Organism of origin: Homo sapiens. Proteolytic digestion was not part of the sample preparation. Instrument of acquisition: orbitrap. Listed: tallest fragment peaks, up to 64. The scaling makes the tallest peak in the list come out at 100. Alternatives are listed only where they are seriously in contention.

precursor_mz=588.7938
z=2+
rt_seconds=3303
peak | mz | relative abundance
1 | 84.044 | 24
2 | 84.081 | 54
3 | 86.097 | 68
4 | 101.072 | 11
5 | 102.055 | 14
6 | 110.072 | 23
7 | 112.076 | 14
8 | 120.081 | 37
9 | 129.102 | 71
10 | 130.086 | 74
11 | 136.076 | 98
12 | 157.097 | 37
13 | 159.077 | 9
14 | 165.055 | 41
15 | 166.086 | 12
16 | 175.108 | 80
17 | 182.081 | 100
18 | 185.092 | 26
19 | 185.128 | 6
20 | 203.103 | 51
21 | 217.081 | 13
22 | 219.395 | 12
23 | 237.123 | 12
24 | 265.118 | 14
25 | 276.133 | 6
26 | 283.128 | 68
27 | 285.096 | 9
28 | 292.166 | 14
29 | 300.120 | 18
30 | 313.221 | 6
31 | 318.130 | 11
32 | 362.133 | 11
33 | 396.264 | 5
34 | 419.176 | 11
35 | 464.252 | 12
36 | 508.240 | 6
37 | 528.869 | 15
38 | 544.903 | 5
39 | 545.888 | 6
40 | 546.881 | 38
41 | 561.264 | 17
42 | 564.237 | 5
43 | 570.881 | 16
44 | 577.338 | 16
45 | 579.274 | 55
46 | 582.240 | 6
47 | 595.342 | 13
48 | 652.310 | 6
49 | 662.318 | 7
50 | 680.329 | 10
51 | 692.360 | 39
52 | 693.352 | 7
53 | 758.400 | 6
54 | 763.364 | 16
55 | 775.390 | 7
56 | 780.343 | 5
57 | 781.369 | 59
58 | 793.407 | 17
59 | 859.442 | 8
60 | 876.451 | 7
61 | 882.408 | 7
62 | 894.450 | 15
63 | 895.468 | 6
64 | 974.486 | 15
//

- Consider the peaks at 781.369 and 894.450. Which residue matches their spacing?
  The step is 113.081; leucine or isoleucine (L/I) has residue mass 113.084 and matches it.

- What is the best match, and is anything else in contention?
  {"TTDTYKAITY": "99%"}

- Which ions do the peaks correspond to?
  182.081 y1+
136.076 Imm-Y
175.108 a2+
283.128 y2+
86.097 Imm-L/I
781.369 b7+
84.081 Imm-K-NH3
203.103 b2+
185.092 b2-H2O+
300.120 b3-H2O+
763.364 b7-H2O+
577.338 y5-H2O+
894.450 b8+
974.486 y8+
292.166 YK internal
265.118 y2-H2O+
217.081 TD internal
595.342 y5+
464.252 TYKA internal
419.176 b4+
318.130 b3+
859.442 y7+
876.451 b8-H2O+
508.240 DTYK internal
185.128 AI internal
313.221 KAI internal
582.240 b5+
758.400 y6+
564.237 b5-H2O+

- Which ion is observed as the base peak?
  The annotation at m/z 182.081 is y1+, which stands for the last residue (Y), charge 1+.

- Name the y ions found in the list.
  y1, y2, y5, y6, y7 and y8.